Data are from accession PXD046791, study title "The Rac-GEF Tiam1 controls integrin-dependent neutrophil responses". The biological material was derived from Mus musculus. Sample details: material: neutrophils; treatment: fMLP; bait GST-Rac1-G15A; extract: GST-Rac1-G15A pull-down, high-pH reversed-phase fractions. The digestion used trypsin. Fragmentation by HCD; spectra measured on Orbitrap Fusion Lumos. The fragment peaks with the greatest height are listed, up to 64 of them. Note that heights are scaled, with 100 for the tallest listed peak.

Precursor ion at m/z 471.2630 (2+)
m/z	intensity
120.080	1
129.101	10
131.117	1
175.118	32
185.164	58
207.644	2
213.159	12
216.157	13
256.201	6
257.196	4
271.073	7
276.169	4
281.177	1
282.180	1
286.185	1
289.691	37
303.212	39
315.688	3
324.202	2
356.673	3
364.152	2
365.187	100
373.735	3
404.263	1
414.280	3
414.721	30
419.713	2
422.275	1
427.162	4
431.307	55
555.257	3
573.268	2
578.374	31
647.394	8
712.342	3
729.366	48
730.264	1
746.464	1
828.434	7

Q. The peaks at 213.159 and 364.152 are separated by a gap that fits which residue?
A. The spacing of 150.993 matches cysteine (C) with trioxidation, whose residue mass is 150.994.

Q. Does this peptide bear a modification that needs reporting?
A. Yes. Mods: trioxidation on C3.

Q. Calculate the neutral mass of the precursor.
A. It is 940.511 Da, since (m/z − 1.00728) × 2 gives that value.

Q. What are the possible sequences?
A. LVC(+47.98)FKKR - 90%

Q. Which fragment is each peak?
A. 120.080 -> F immonium, 175.118 -> y1, 185.164 -> a2, 213.159 -> b2, 257.196 -> KK internal, 276.169 -> FK internal, 281.177 -> y4-NH3++, 286.185 -> y2-NH3, 289.691 -> y4++, 303.212 -> y2, 356.673 -> y5-NH3++, 364.152 -> b3, 365.187 -> y5++, 404.263 -> FKK internal, 414.280 -> y3-NH3, 414.721 -> y6++, 427.162 -> C(+47.98)FK internal, 431.307 -> y3, 555.257 -> C(+47.98)FKK internal, 578.374 -> y4, 712.342 -> y5-NH3, 729.366 -> y5, 828.434 -> y6

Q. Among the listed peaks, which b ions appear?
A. b2 and b3.

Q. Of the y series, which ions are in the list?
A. y1, y2, y3, y4, y5 and y6.

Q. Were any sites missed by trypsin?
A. 2 found, after K5 and K6.